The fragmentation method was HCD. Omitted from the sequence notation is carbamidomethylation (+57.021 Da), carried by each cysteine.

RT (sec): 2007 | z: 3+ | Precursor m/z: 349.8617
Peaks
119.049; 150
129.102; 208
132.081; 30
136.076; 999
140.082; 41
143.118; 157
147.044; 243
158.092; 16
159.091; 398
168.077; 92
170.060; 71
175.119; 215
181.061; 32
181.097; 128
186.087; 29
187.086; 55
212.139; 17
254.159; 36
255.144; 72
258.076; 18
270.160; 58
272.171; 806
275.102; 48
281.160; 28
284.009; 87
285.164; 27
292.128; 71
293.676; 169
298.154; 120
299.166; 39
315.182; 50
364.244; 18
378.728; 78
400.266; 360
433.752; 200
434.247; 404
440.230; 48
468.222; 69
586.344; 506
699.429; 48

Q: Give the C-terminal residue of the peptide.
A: Residue: arginine (R).

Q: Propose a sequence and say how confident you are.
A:
#1 YQGIWKPR (confidence 99%)

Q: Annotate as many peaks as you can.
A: 136.076 -> Imm-Y; 158.092 -> y1-NH3+; 159.091 -> Imm-W; 175.119 -> y1+; 186.087 -> QG internal; 254.159 -> y2-H2O+; 255.144 -> y2-NH3+; 272.171 -> y2+; 275.102 -> b2-NH3+; 285.164 -> y4-NH3++; 292.128 -> b2+; 293.676 -> y4++; 315.182 -> WK internal; 378.728 -> y6++; 400.266 -> y3+; 434.247 -> y7-NH3++; 586.344 -> y4+; 699.429 -> y5+

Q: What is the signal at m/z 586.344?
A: That peak, m/z 586.344, is y4+: the last 4 residues (WKPR), charge 1+.

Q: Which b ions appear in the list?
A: b2.

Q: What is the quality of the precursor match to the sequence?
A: Theory gives m/z 349.8627; the error is then -2.7 ppm.

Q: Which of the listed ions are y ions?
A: y1, y2, y3, y4, y5 and y6.